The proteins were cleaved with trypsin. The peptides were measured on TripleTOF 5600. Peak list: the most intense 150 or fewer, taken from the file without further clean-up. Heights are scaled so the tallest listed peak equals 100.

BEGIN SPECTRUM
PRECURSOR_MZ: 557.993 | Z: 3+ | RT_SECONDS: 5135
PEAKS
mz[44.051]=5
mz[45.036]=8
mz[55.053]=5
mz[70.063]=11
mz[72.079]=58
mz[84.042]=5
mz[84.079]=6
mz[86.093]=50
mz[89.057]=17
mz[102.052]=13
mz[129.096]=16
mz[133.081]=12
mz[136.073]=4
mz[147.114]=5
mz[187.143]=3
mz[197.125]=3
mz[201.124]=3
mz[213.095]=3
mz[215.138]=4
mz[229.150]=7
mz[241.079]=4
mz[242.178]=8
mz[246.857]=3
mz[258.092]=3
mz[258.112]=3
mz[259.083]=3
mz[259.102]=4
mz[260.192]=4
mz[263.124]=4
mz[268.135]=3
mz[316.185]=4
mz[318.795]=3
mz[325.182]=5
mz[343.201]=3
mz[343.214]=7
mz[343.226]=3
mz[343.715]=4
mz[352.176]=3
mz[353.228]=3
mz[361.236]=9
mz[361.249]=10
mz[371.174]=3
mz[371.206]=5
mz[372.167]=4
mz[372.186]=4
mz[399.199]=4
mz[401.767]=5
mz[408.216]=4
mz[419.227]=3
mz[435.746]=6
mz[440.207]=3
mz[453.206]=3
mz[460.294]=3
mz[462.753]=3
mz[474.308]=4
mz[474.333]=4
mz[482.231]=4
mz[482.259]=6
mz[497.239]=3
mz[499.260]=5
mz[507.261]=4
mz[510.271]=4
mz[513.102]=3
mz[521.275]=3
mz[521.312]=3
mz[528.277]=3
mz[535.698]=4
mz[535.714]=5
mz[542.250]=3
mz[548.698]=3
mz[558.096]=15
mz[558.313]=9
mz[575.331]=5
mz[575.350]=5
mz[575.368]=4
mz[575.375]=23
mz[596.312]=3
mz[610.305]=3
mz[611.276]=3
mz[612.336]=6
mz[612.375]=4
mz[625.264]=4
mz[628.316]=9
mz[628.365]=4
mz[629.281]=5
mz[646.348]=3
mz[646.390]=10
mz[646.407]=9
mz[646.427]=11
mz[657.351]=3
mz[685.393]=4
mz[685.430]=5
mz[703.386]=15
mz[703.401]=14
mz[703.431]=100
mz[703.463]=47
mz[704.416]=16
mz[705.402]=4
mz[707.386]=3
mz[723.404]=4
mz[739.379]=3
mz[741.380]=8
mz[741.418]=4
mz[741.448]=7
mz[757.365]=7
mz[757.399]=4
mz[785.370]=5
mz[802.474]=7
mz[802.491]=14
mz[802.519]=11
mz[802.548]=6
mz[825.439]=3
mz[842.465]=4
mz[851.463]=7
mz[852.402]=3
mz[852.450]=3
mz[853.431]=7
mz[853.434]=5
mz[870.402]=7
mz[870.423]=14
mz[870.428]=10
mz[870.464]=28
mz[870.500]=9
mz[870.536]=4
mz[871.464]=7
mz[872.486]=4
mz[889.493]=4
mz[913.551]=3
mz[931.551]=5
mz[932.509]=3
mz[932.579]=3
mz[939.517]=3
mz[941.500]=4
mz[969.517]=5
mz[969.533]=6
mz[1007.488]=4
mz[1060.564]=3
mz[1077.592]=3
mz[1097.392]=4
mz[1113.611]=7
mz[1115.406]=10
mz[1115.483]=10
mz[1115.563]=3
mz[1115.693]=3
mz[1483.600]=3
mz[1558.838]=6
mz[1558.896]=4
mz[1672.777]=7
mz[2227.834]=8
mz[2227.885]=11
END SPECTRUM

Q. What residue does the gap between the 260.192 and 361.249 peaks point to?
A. The residue mass of threonine (T) is 101.048, which matches the gap of 101.057.

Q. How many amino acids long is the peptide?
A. 15 residues in total.

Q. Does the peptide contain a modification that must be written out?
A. No, nothing to report.

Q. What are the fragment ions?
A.
* 147.114 = y1
* 260.192 = y2
* 361.249 = y3
* 474.333 = y4
* 575.375 = y5
* 646.407 = y6
* 703.431 = y7
* 802.491 = y8
* 401.767 = y8++
* 931.551 = y9
* 1060.564 = y10
* 1558.896 = y14
* 242.178 = b2
* 612.375 = b5
* 741.418 = b6
* 371.206 = b6++
* 870.464 = b7
* 435.746 = b7++
* 969.533 = b8
* 229.150 = y4-NH3++
* 685.430 = y7-H2O
* 343.214 = y7-H2O++
* 913.551 = y9-H2O
* 707.386 = y13-NH3++
* 353.228 = b3-H2O
* 482.259 = b4-NH3
* 723.404 = b6-H2O
* 852.450 = b7-H2O
* 853.431 = b7-NH3
* 86.093 = a1
* 343.226 = a3
* 842.465 = a7
* 187.143 = int. TI-CO
* 215.138 = int. TI
* 258.112 = int. EQ
* 316.185 = int. TIT
* 343.201 = int. GATI
* 72.079 = immonium V
* 84.042 = immonium E-H2O
* 84.079 = immonium K-NH3
* 343.715 = y7-H2O++ isotope
* 871.464 = b7 isotope

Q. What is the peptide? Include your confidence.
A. IKEQLEEVGATITLK
Confidence in the match: 99%
Competing matches: none in contention